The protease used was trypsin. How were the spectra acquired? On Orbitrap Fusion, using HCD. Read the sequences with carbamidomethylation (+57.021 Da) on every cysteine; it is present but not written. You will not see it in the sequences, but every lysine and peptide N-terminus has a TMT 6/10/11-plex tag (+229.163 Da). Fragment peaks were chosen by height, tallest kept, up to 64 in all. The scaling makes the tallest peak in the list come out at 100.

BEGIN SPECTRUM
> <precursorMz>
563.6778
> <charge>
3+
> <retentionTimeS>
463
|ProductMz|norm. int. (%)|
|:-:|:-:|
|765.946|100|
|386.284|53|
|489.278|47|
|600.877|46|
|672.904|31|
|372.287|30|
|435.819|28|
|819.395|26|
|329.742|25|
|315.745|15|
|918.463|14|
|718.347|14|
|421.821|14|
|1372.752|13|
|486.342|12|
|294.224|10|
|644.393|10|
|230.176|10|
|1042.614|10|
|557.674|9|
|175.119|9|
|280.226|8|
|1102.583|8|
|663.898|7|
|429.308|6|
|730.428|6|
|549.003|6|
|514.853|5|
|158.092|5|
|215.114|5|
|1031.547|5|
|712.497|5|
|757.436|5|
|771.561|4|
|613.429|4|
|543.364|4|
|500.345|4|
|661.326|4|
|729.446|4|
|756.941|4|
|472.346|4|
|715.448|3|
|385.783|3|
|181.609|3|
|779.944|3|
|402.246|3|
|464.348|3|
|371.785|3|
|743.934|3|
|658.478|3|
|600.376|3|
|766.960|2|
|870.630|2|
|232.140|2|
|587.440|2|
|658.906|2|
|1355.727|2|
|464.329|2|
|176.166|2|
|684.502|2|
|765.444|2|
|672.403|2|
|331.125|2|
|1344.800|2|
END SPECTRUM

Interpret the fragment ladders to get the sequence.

Since the precursor at m/z 563.6778 has charge 3+, its neutral mass is 1688.012 Da.

Start at 19.018 (water plus a proton) and follow the y series from the C-terminus:
y1 175.119: +156.101 = R
y2 232.140: +57.021 = G
y4 402.246: +170.106 = a gap, perhaps A + V, or G + L/I
y5 489.278: +87.032 = S
y7 661.326: +172.048 = a gap, perhaps D + G
y8 718.347: +57.021 = G
y9 819.395: +101.048 = T
y10 918.463: +99.068 = V
y11 1031.547: +113.084 = L/I
y12 1102.583: +71.036 = A
Step from the final y ion to the whole peptide (MH+): 586.44 = K(+229.16) with the terminal +229.16

b ladder (N-terminus first), start = proton (1.007):
b1 587.440: +586.433 = K(+229.16) with the terminal +229.16
b2 658.478: +71.038 = A
b3 771.561: +113.083 = L/I
b4 870.630: +99.069 = V
b 1344.800: +474.170 = a gap, left open
From the last b ion to the whole peptide (MH+, less water): 326.21 = a gap, left open

b 1344.800 plus y 402.246 differs from the neutral mass plus two protons by 57.02 = G
b 1344.800 plus y 232.140 differs from the neutral mass plus two protons by 113.09 = L/I

So far the sequence reads KALVTG[gap 172.048]SGLGR, with masses in place of the unread parts. Any L could be I.

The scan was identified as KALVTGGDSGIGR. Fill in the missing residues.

172.048: GD, 172.048 by calculation
Total: 1687.999 Da calculated, 1688.012 Da from the precursor.

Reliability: 99%
Ions assigned:
158.092 y1-NH3+
175.119 y1+
215.114 y2-NH3+
232.140 y2+
294.224 b1++
329.742 b2++
386.284 b3++
402.246 y4+
435.819 b4++
486.342 b5++
489.278 y5+
514.853 b6++
543.364 b7++
557.674 precursor-H2O+++
587.440 b1+
600.877 b8++
644.393 b9++
658.478 b2+
661.326 y7+
663.898 b10-H2O++
672.904 b10++
718.347 y8+
729.446 b11++
771.561 b3+
819.395 y9+
870.630 b4+
918.463 y10+
1031.547 y11+
1102.583 y12+
1344.800 b10+